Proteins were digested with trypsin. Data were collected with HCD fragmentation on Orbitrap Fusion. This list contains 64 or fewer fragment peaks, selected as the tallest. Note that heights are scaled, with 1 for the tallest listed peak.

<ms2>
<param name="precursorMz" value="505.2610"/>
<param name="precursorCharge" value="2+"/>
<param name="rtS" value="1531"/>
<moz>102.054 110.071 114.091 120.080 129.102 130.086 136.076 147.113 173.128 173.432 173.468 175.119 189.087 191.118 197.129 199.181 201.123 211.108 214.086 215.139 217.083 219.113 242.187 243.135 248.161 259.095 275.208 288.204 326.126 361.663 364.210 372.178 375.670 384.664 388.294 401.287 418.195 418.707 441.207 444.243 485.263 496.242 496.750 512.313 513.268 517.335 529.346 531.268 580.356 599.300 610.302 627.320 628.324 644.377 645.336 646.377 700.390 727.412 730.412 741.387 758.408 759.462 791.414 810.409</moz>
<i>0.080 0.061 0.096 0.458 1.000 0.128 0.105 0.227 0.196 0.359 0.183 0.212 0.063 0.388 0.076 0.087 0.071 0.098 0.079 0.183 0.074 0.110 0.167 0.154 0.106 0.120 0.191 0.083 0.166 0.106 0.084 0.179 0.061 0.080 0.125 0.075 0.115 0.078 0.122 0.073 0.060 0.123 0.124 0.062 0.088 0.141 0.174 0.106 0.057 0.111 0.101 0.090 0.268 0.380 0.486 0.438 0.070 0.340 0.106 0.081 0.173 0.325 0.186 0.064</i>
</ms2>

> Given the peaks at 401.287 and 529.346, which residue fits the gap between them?
Taking the difference yields 128.059, in agreement with glutamine (Q), residue mass 128.059.

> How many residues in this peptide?
Number of residues: 8.

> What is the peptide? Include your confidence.
1. AFM(+15.99)DQIIR, firm

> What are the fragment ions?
{"120.08": "immonium F", "175.12": "y1", "191.12": "a2", "219.11": "b2", "288.20": "y2", "401.29": "y3", "496.75": "prec-NH3^2+", "529.35": "y4", "644.38": "y5", "727.41": "y6-CH4SO", "791.41": "y6"}

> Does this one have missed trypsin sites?
There are none.

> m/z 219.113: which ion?
The peak at m/z 219.113 comes from b2, that is, the first 2 residues (AF), charge 1+.